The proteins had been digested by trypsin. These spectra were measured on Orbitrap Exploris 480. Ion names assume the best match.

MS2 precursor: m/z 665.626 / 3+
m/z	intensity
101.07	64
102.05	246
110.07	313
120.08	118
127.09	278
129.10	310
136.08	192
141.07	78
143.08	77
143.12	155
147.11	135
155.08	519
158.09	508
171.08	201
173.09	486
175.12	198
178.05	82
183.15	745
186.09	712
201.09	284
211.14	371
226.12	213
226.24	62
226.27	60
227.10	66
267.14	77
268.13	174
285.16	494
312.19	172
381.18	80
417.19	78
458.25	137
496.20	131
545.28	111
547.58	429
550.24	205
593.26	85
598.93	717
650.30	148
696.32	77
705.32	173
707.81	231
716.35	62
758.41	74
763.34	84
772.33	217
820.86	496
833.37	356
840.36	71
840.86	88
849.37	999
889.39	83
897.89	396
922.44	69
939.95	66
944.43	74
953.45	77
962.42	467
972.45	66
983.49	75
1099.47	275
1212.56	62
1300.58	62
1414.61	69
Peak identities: y1 +R 175.12; y3 +PW 458.25; y4 +S 545.28; y5 +C[+57.0215] 705.32; y6 +Q 833.37; y6^2 417.19; y7 +E 962.42; y8 +H 1099.47; y8^2 550.24; y9 +L 1212.56; y10^2 +S 650.30; y11 +D 1414.61; y11^2 707.81; y12^2 +E 772.33; y13^2 +P 820.86; y14^2 +G 849.37; y15^2 +P 897.89; y15^3 598.93; b2 +AE 201.09; y1-NH3 158.09; y14-H2O^2 840.36; y14-NH3^2 840.86; y15-NH3^2 889.39; a2 173.09; internal PG-CO 127.09; internal PG 155.08; internal EP 227.10; internal EPGP 381.18; internal PGPED 496.20; imm Q 101.07; imm E 102.05; imm H 110.07
Proposed peptide: AEPGPEDSLHEQC[+57.0215]SPWR
Estimated probability: 0.99
Molecular formula: C84H123N25O30S | Calculated mass: 1993.8588 Da | Bond coverage: 14 of 16 | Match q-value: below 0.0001 | Residues the ladder does not order: A1-E2, P15-W16